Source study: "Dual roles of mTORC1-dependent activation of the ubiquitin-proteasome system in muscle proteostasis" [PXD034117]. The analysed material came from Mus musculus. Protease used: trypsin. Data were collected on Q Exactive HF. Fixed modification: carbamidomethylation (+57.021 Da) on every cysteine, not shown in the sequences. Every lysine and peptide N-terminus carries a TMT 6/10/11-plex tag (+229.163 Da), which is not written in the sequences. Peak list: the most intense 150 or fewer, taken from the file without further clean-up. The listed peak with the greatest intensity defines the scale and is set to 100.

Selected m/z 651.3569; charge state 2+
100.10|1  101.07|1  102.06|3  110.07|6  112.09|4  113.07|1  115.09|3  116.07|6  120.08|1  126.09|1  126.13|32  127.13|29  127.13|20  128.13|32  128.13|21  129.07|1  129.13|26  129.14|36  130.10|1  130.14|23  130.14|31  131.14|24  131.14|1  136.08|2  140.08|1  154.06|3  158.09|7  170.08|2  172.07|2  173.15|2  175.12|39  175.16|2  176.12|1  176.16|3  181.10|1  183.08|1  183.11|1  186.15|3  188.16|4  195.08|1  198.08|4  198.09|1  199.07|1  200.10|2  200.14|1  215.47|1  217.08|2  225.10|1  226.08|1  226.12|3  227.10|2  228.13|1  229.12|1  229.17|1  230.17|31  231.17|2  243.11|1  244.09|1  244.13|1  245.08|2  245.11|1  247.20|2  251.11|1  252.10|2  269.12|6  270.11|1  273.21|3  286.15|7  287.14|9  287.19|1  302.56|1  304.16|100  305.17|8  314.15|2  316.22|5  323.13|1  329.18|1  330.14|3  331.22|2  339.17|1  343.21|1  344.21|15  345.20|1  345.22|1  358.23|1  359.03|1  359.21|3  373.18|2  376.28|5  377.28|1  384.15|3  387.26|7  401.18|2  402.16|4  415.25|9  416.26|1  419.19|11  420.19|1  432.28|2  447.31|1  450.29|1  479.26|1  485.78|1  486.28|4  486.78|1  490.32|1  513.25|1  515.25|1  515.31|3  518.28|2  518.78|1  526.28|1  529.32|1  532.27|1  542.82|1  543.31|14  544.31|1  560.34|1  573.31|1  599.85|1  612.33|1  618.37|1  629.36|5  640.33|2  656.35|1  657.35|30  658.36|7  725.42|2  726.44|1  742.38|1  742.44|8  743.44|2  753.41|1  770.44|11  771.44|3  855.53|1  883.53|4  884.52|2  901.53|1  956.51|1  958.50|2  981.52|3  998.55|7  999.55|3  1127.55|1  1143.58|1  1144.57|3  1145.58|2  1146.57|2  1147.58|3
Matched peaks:
- 175.12: y1
- 304.16: y2
- 419.19: y3
- 532.27: y4
- 958.50: y8
- 344.21: b1
- 415.25: b2
- 543.31: b3
- 657.35: b4
- 770.44: b5
- 883.53: b6
- 998.55: b7
- 158.09: y1-NH3
- 286.15: y2-H2O
- 287.14: y2-NH3
- 401.18: y3-H2O
- 402.16: y3-NH3
- 515.25: y4-NH3
- 742.38: y6-NH3
- 526.28: b3-NH3
- 640.33: b4-NH3
- 753.41: b5-NH3
- 981.52: b7-NH3
- 316.22: a1
- 387.26: a2
- 515.31: a3
- 629.36: a4
- 742.44: a5
- 855.53: a6
- 200.10: int. AQ
- 200.14: int. NL-CO
- 217.08: int. N(deam)E-CO
- 228.13: int. NL
- 229.12: int. LN(deam)
- 243.11: int. QN
- 245.08: int. N(deam)E
- 314.15: int. AQN
- 101.07: imm(Q)
- 102.06: imm(E)
- 112.09: imm(R-NH3)
- 230.17: tag ion
- 126.13: reporter ion
- 127.13: reporter ion
- 127.13: reporter ion
- 128.13: reporter ion
- 128.13: reporter ion
- 129.13: reporter ion
- 129.14: reporter ion
- 130.14: reporter ion
- 130.14: reporter ion
- 131.14: reporter ion
- 131.14: reporter ion
- 176.12: y1 isotope
- 231.17: tag ion isotope
- 305.17: y2 isotope
- 345.22: b1 isotope
- 416.26: b2 isotope
- 420.19: y3 isotope
- 544.31: b3 isotope
- 658.36: b4 isotope
- 743.44: a5 isotope
- 771.44: b5 isotope
- 999.55: b7 isotope
Top hit: NAQNLLN(deam)ER [firm]
Elemental formula: C51[13C]4H93N16[15N]O19; Explained intensity: 82%; Bonds covered: 8 of 8; Protein's organism: Mus musculus; Residues the ladder does not order: none